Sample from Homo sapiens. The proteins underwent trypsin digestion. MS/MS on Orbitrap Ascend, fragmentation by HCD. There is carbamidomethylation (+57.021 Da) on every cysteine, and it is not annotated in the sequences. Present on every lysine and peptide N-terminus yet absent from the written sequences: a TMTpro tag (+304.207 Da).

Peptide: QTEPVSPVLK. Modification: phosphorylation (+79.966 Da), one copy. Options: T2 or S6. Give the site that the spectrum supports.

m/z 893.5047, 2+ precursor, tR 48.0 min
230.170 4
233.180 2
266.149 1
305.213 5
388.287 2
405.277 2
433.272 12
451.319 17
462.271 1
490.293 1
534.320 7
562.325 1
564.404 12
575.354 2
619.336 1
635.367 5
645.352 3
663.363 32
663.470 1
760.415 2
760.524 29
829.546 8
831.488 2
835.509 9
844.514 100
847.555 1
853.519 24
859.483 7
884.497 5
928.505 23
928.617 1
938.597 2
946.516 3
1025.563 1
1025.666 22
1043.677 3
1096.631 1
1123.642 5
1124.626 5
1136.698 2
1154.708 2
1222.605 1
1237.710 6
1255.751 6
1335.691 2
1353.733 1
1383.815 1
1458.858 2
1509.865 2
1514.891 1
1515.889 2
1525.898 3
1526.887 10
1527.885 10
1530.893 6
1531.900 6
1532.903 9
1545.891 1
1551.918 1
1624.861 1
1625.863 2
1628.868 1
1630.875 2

A fit to b2 at 534.320, b3 at 663.363 and b5 at 859.483 is obtained with S6 and not with T2. The modification is located at S6, i.e. QTEPVS(ph)PVLK.

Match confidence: confident, 99%
Peak labels:
intact tag 305.213
a1 405.277
b1 433.272
y1 451.319
b2 534.320
y7++ 562.325
y2 564.404
a3 635.367
b3-H2O 645.352
b3 663.363
y3 663.470
b4 760.415
y4 760.524
y5-H3PO4 829.546
a5 831.488
parent-H3PO4++ 844.514
b5 859.483
parent-H2O++ 884.497
b6-H3PO4 928.505
y6-H3PO4 928.617
b7-H3PO4 1025.563
y7-H3PO4 1025.666
y7 1123.642
b8-H3PO4 1124.626
y8-H3PO4 1154.708
b8 1222.605
b9-H3PO4 1237.710
y9-H3PO4 1255.751
b9 1335.691
y9 1353.733